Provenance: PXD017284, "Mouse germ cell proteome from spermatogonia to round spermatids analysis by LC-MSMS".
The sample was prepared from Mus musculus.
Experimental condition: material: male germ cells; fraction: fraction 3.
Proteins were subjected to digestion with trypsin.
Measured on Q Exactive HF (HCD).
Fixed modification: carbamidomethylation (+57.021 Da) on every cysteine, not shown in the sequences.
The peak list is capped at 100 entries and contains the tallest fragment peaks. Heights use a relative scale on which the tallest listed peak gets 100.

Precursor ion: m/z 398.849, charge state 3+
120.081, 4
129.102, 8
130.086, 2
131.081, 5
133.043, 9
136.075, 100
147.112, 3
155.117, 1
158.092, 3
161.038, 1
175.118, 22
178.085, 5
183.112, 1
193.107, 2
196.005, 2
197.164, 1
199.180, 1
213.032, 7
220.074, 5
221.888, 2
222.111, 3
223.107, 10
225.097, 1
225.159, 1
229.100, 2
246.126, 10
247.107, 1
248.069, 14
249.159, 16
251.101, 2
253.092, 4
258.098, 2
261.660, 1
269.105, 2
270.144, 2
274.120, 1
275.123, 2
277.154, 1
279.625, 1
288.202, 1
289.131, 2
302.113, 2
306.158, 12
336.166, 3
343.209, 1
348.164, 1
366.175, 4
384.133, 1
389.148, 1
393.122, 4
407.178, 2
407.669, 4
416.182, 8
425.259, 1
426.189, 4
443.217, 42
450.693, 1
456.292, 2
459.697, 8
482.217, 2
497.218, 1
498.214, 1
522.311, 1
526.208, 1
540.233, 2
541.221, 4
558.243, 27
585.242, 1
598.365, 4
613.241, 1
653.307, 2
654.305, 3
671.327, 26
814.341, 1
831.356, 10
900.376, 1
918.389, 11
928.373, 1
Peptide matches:
#1 LYSCLDHMR: 99%
Modified residues: only the fixed ones
Molecular formula: C50H79N15O15S2
Matched intensity: 81%
Bond coverage: 7 of 8
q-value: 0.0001
Organism: Mus musculus
Order not fixed by the main ion series: L1-Y2
Fragment annotation: imm C(cam) at 133.043; imm Y at 136.075; y1-NH3 at 158.092; y1 at 175.118; internal SC-CO at 220.074; y3(2+) at 222.111; internal YS-CO at 223.107; internal DH-CO at 225.097; internal CL-CO at 246.126; internal SC at 248.069; a2 at 249.159; internal YS at 251.101; internal DH at 253.092; internal HM at 269.105; internal CL at 274.120; b2 at 277.154; y4(2+) at 279.625; y2-NH3 at 289.131; y2 at 306.158; y5(2+) at 336.166; internal LDH at 366.175; internal DHM at 384.133; internal CLD at 389.148; y6-H2O(2+) at 407.178; y6-NH3(2+) at 407.669; y6(2+) at 416.182; y3-NH3 at 426.189; y3 at 443.217; y7-H2O(2+) at 450.693; y7(2+) at 459.697; internal LDHM at 497.218; internal CLDH at 526.208; y4-H2O at 540.233; y4 at 558.243; y5-NH3 at 654.305; y5 at 671.327; y6 at 831.356; y7-H2O at 900.376; y7 at 918.389